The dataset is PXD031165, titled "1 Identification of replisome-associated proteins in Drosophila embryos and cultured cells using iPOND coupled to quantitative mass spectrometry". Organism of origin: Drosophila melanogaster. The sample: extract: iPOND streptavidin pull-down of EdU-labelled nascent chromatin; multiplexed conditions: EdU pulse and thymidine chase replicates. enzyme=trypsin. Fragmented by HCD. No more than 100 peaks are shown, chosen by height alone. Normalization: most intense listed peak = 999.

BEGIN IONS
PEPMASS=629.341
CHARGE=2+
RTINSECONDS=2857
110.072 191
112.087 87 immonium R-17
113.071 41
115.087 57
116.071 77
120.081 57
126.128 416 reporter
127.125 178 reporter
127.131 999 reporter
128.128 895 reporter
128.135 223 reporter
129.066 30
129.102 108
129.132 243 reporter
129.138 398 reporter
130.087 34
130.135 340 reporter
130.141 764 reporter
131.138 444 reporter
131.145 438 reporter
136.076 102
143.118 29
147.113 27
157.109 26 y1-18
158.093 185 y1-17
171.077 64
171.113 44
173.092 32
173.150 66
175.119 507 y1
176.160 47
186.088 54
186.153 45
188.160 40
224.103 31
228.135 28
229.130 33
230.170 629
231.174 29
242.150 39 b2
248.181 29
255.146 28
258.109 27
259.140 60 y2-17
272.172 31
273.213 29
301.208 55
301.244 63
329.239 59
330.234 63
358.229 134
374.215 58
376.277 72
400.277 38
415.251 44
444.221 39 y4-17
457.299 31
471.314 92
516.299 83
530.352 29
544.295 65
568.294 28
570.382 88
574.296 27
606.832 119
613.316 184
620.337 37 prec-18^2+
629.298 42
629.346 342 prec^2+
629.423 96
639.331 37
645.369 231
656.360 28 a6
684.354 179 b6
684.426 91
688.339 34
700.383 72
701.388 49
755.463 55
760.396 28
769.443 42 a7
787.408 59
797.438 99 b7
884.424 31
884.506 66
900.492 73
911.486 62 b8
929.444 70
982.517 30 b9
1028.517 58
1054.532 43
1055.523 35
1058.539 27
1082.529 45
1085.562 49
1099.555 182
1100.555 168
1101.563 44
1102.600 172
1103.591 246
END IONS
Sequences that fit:
  QLELAELNATR | uncertain
  (tmt)-QGPTSPSTPR isolated at M+1 | outside chance
  QLELEALNATR | outside chance
Neutral mass: 1256.667 Da